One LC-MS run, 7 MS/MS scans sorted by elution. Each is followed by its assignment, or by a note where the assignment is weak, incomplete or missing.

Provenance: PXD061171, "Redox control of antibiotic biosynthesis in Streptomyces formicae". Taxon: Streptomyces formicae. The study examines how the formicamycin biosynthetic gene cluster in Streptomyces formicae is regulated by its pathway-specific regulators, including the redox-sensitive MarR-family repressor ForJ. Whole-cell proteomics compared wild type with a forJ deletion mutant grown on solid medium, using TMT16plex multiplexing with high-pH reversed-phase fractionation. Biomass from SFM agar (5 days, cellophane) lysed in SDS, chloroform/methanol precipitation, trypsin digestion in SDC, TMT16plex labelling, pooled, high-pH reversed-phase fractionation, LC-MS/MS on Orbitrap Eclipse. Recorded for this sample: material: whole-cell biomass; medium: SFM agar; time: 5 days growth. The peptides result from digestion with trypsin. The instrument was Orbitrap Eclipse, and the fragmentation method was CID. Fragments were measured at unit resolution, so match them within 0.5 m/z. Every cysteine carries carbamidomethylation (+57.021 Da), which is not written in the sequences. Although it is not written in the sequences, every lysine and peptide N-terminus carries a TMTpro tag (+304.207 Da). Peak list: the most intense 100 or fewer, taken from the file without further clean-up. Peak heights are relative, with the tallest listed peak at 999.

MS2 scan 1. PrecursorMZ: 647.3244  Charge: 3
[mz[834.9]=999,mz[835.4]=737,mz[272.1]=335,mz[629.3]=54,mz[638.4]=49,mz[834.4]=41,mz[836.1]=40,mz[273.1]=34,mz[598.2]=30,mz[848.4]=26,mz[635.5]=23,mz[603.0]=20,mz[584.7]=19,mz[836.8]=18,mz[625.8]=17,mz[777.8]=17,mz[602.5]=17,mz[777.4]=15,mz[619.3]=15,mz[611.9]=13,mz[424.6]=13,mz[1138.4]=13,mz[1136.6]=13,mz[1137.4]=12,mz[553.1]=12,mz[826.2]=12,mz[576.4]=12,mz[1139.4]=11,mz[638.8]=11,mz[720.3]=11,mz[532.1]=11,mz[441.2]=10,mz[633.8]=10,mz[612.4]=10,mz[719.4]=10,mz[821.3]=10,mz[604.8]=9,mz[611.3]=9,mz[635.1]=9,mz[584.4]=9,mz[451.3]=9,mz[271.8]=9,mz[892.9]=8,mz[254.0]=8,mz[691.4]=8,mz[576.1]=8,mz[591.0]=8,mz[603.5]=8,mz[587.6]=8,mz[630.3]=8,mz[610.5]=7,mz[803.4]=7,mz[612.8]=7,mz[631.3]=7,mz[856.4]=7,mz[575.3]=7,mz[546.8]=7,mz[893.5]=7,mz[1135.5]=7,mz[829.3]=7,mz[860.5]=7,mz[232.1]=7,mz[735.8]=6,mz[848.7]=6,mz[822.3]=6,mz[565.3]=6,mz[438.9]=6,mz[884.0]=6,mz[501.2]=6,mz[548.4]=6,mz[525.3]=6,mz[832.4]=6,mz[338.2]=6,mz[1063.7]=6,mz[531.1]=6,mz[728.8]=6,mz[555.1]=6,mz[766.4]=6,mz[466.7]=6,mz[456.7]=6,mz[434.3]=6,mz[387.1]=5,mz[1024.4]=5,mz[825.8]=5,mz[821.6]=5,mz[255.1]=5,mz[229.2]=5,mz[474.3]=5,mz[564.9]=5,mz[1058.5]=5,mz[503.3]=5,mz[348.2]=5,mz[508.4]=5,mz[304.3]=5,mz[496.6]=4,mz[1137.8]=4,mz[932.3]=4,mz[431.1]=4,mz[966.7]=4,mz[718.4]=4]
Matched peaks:
272.1: y(2)
598.2: b(8)²⁺
629.3: y(6)-NH3
630.3: y(6)-NH3 isotope
834.9: b(13)²⁺
848.4: b(5)
First choice: GYGHEPLHVSGDDPR
Confidence: 90%
Formula: C78[13C]7H127N23[15N]2O27
Bond coverage: 3 of 14
Source protein: Probable phosphoketolase (KY5_7543c, A0A291QLH4)
Position in protein: 223-237
Precursor neutral mass: 1938.951 Da
Residues the ladder does not order: G1-E5, P6-H8, V9-D13, P14-R15

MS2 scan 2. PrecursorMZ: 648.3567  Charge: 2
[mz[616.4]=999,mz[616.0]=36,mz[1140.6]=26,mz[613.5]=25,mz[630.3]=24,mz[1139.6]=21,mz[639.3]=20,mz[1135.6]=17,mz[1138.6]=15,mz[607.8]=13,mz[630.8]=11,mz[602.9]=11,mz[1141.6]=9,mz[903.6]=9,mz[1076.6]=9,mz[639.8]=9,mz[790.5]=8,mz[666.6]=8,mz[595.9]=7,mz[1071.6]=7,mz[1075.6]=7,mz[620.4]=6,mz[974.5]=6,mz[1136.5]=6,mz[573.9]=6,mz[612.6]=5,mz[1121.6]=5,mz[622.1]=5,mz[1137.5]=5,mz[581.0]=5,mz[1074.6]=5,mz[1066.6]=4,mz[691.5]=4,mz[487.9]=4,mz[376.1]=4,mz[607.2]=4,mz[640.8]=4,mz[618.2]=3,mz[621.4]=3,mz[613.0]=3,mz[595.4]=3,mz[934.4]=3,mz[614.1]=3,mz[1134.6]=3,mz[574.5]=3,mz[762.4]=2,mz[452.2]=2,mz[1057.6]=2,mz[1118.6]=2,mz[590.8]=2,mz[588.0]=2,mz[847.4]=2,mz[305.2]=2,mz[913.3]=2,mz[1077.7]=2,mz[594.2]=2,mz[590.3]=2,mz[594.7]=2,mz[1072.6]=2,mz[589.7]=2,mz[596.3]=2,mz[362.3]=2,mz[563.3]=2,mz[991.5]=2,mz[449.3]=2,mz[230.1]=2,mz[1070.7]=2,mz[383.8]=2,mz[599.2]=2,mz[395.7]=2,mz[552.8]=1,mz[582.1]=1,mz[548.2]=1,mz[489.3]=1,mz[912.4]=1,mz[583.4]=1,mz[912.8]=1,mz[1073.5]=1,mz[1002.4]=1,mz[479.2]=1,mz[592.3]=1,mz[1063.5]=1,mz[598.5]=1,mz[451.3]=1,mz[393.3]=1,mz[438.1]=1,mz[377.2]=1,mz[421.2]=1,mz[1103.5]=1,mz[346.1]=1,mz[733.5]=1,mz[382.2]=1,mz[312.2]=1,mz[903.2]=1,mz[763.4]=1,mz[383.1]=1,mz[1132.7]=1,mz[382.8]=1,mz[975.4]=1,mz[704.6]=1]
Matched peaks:
639.3: prec-H2O²⁺
First choice: GSNQVLAM(ox)R
Confidence: 60%
Precursor neutral mass: 1294.699 Da

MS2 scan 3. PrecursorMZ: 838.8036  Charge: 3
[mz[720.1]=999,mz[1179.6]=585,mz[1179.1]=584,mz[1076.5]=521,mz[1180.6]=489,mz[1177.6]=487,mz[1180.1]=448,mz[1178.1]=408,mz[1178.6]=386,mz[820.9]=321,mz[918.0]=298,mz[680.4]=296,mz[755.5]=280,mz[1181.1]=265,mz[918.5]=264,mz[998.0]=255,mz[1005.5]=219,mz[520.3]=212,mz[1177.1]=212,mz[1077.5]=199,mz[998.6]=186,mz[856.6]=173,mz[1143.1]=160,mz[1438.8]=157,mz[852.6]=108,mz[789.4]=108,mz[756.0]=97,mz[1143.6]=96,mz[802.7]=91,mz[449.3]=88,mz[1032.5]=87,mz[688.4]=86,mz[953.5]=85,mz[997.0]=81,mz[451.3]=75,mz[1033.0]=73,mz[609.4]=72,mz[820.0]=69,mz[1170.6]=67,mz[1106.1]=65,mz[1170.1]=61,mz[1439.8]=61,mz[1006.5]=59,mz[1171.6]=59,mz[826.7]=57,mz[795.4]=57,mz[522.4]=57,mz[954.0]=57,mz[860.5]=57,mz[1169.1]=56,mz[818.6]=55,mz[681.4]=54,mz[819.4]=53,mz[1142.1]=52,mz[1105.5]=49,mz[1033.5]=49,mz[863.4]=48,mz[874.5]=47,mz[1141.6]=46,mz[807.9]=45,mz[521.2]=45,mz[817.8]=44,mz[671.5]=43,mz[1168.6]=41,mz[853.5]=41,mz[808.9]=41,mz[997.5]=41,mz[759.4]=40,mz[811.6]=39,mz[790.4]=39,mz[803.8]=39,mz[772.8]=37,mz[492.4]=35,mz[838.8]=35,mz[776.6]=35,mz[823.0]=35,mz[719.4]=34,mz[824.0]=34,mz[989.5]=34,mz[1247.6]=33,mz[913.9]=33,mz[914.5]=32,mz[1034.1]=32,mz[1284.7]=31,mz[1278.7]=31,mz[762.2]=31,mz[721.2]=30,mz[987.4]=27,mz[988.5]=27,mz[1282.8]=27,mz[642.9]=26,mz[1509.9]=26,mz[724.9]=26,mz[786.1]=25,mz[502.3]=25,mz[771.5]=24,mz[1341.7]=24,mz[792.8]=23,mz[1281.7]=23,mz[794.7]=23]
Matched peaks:
449.3: b(2)
451.3: y(1)
492.4: a(3)
502.3: b(3)-H2O
520.3: b(3)
521.2: b(3) isotope
522.4: y(2)
609.4: y(3)
680.4: y(4)
681.4: y(4) isotope
688.4: b(5)
720.1: y(9)²⁺
755.5: y(10)²⁺
789.4: b(6)
790.4: b(6) isotope
795.4: y(5)
820.0: y(11)²⁺
852.6: y(6)
853.5: y(6) isotope
860.5: b(13)²⁺
918.0: b(14)²⁺
953.5: b(15)²⁺
997.0: b(16)²⁺
998.0: y(15)²⁺
1005.5: b(8)
1006.5: b(8) isotope
1032.5: b(17)²⁺
1076.5: b(9)
1077.5: b(9) isotope
1284.7: y(7)
1341.7: y(8)
1438.8: y(9)
1439.8: y(9) isotope
1509.9: y(10)
First choice: GSAPATSEAPGKGDASAK
Confidence: 99%
Formula: C89[13C]21H183N23[15N]6O36
Bond coverage: 15 of 17
Source protein: serine-type D-Ala-D-Ala carboxypeptidase (KY5_3489c, A0A291QAI1)
Position in protein: 405-422
Precursor neutral mass: 2513.389 Da
Residues the ladder does not order: G1-S2, P4-A5

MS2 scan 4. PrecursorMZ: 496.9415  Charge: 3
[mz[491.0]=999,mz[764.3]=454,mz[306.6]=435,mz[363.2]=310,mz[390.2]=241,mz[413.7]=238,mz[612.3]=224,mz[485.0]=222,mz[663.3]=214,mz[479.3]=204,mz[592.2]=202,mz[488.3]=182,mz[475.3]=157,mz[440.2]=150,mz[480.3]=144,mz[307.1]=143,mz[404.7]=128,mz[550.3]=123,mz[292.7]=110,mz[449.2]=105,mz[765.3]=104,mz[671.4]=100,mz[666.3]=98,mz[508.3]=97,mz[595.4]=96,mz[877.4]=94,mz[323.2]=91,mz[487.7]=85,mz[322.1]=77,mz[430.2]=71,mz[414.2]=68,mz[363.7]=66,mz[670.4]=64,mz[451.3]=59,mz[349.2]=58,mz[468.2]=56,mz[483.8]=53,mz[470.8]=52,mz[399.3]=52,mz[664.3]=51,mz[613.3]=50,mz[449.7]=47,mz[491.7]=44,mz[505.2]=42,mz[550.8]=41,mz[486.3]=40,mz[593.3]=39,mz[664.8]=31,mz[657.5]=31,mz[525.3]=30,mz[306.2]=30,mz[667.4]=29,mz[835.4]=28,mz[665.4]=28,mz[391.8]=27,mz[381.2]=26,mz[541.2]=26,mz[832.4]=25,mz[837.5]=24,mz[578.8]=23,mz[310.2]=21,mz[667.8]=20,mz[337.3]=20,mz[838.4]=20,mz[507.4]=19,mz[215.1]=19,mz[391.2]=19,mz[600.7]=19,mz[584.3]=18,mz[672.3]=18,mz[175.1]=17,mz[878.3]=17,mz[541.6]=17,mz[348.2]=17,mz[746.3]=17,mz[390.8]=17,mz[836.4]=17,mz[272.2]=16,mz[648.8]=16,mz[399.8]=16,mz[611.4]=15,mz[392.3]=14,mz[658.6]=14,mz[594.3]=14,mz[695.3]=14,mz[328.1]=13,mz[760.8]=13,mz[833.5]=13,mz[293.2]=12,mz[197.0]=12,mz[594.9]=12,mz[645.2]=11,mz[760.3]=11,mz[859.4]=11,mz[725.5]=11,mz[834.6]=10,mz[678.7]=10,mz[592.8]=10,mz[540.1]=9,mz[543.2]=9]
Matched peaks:
306.6: b(3)²⁺
323.2: y(7)-H2O²⁺
363.2: b(4)²⁺
390.2: y(4)
413.7: b(5)²⁺
440.2: b(6)-H2O²⁺
449.2: b(6)²⁺
475.3: b(2)
491.0: prec-H2O³⁺
505.2: y(5)
550.3: b(8)²⁺
578.8: b(9)²⁺
592.2: y(6)
612.3: b(3)
663.3: y(7)
664.3: y(7) isotope
764.3: y(8)
765.3: y(8) isotope
877.4: y(9)
878.3: y(9) isotope
First choice: IGHLTASDGSAR
Confidence: 99%
Formula: C56[13C]7H106N18[15N]2O21
Bond coverage: 8 of 11
Source protein: Virginiamycin B lyase (vgb, A0A291QNB1)
Position in protein: 251-262
Precursor neutral mass: 1487.803 Da
Residues the ladder does not order: I1-G2, S10-R12

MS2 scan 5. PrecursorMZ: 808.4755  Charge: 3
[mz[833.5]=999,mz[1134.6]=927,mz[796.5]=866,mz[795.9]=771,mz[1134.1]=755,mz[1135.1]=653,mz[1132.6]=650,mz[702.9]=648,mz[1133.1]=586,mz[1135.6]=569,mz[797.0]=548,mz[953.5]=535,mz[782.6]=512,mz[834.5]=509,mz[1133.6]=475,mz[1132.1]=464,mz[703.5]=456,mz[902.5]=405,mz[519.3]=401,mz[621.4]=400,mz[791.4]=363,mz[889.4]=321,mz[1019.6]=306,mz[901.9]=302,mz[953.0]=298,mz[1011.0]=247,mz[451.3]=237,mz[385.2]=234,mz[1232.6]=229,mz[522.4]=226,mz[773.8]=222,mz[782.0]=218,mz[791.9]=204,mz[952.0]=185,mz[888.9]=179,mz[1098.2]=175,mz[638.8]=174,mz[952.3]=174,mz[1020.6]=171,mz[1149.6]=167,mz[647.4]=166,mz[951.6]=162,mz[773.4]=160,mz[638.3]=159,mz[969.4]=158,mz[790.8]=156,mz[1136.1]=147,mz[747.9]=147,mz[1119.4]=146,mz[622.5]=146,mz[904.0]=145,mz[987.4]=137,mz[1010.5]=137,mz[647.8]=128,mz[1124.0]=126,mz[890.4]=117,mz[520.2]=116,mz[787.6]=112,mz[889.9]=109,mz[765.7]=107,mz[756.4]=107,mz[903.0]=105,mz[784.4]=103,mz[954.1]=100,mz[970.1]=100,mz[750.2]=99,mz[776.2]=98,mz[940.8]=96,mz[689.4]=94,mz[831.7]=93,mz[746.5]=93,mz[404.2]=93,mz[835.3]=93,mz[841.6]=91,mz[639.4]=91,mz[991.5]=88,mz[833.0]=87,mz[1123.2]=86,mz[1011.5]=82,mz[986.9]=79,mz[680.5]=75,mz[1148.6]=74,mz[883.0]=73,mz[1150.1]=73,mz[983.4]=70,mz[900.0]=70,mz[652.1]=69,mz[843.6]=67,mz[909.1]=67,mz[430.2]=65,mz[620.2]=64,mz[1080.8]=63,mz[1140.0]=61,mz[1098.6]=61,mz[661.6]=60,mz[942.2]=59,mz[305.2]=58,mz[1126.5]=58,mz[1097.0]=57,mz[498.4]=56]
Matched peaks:
404.2: b(1)
451.3: y(1)
519.3: b(2)
520.2: b(2) isotope
522.4: y(2)
621.4: y(3)
622.5: y(3) isotope
638.8: b(7)²⁺
647.4: b(4)
702.9: b(8)²⁺
791.4: y(8)²⁺
795.9: b(9)²⁺
833.5: y(5)
834.5: y(5) isotope
843.6: b(6)
889.4: y(10)²⁺
902.5: b(11)²⁺
951.6: b(12)²⁺
953.5: y(12)²⁺
987.4: b(13)²⁺
1010.5: y(13)²⁺
1019.6: y(6)
1020.6: y(6) isotope
1148.6: y(7)
First choice: VDGAPVKEWPDVAK
Confidence: 99%
Formula: C93[13C]21H182N20[15N]6O30
Bond coverage: 10 of 13
Source protein: endopeptidase La (KY5_5324, A0A291QFF9)
Position in protein: 158-171
Precursor neutral mass: 2422.405 Da
Residues the ladder does not order: G3-A4, P5-V6, P10-D11

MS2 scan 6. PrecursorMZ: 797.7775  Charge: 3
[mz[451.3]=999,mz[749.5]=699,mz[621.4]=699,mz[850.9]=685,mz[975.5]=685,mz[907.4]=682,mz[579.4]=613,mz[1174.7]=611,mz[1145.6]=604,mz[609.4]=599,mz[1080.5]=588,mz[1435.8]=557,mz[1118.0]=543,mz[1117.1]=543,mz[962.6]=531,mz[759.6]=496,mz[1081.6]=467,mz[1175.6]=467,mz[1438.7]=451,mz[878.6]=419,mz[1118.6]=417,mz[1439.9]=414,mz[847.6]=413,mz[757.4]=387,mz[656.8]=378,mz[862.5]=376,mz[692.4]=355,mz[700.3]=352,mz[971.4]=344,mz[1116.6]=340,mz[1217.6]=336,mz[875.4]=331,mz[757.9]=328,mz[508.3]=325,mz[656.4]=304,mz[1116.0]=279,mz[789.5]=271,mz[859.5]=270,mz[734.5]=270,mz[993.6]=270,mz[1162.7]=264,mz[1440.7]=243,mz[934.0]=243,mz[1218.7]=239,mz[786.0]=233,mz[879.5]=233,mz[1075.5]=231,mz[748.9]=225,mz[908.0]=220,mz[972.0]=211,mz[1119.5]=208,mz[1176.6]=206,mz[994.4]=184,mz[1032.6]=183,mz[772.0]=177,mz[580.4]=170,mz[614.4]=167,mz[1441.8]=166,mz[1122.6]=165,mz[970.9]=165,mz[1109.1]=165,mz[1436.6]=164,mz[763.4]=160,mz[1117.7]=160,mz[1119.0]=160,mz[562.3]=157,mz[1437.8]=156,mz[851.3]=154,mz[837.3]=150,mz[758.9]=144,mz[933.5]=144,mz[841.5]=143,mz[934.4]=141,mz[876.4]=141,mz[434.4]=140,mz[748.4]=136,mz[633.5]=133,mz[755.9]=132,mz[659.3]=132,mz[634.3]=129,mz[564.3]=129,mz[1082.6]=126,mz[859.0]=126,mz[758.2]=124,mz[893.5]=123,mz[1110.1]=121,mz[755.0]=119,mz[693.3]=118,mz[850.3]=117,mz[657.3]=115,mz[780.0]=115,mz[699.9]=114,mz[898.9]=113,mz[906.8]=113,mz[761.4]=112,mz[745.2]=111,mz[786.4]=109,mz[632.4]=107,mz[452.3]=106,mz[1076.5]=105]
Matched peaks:
434.4: y(1)-NH3
451.3: y(1)
452.3: y(1) isotope
579.4: y(2)
580.4: y(2) isotope
609.4: y(7)²⁺
614.4: b(3)-H2O
632.4: b(3)
656.8: b(9)²⁺
659.3: y(8)²⁺
692.4: y(3)
693.3: y(3) isotope
700.3: b(10)²⁺
748.4: b(11)-H2O²⁺
757.4: b(11)²⁺
841.5: b(12)-H2O²⁺
850.9: b(12)²⁺
875.4: b(5)
876.4: b(5) isotope
878.6: y(4)
879.5: y(4) isotope
907.4: b(13)²⁺
962.6: b(6)
971.4: b(14)²⁺
993.6: y(5)
994.4: y(5) isotope
1075.5: b(7)
1076.5: b(7) isotope
1080.5: y(6)
1081.6: y(6) isotope
1174.7: b(8)
1175.6: b(8) isotope
1217.6: y(7)
1218.7: y(7) isotope
First choice: VEVQDSLVHSDWLQK
Confidence: 99%
Formula: C95[13C]14H173N23[15N]4O32
Bond coverage: 11 of 14
Source protein: Putative membrane protein (KY5_5896, A0A291QHF3)
Position in protein: 155-169
Precursor neutral mass: 2390.311 Da
Residues the ladder does not order: V1-V3, Q4-D5

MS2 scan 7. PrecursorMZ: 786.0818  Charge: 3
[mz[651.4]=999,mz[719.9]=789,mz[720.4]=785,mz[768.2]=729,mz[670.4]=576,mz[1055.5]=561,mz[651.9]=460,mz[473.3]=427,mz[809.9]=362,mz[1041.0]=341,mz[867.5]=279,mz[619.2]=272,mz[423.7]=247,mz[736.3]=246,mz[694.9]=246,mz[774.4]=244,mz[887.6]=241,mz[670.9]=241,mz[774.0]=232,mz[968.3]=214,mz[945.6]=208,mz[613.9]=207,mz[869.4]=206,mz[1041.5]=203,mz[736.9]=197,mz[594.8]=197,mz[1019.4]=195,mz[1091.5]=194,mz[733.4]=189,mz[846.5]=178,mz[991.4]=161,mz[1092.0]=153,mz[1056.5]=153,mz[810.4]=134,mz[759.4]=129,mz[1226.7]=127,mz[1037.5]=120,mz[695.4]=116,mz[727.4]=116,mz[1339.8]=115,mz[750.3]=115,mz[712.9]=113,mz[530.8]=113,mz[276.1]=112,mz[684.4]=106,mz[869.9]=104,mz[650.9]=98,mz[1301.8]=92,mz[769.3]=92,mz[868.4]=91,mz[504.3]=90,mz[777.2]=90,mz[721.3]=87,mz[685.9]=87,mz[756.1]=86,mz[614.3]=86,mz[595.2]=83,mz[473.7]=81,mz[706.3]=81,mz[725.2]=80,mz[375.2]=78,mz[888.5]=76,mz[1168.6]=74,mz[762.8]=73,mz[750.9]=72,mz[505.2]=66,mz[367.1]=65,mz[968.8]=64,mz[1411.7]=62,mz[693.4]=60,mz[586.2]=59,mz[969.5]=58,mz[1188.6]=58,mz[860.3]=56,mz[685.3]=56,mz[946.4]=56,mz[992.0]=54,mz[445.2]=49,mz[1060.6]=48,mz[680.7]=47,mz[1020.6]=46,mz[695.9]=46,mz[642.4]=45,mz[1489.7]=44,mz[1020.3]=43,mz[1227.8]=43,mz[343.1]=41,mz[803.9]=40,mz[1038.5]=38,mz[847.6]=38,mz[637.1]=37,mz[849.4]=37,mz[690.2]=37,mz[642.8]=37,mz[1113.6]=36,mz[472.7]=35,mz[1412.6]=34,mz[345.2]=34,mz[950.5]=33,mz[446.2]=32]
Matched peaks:
276.1: y(2)
375.2: y(3)
473.3: b(6)²⁺
504.3: y(4)
619.2: y(5)
642.4: b(9)-H2O²⁺
651.4: b(9)²⁺
685.9: b(10)-H2O²⁺
694.9: b(10)²⁺
706.3: y(12)²⁺
720.4: y(6)
721.3: y(6) isotope
733.4: b(4)
736.3: b(11)-H2O²⁺
756.1: y(13)²⁺
809.9: b(12)-H2O²⁺
846.5: b(5)
847.6: b(5) isotope
849.4: y(7)-H2O
867.5: y(7)
868.4: y(7) isotope
869.4: y(15)²⁺ or b(13)²⁺
945.6: b(6)
946.4: b(6) isotope
950.5: y(8)-H2O
968.3: y(8)
991.4: b(15)²⁺
1041.0: b(16)²⁺
1055.5: y(9)
1056.5: y(9) isotope
1060.6: b(7)
1091.5: b(17)²⁺
1168.6: y(10)
1188.6: b(8)
1301.8: b(9)
1411.7: y(12)
1412.6: y(12) isotope
1489.7: b(11)
First choice: TVNNLVDQLSTFTDEVTR
Confidence: 99%
Formula: C95[13C]7H167N25[15N]2O36
Bond coverage: 14 of 17
Source protein: Circadian input-output histidine kinase CikA (KY5_5876, A0A291QHD3)
Position in protein: 174-191
Precursor neutral mass: 2355.224 Da
Residues the ladder does not order: T1-N4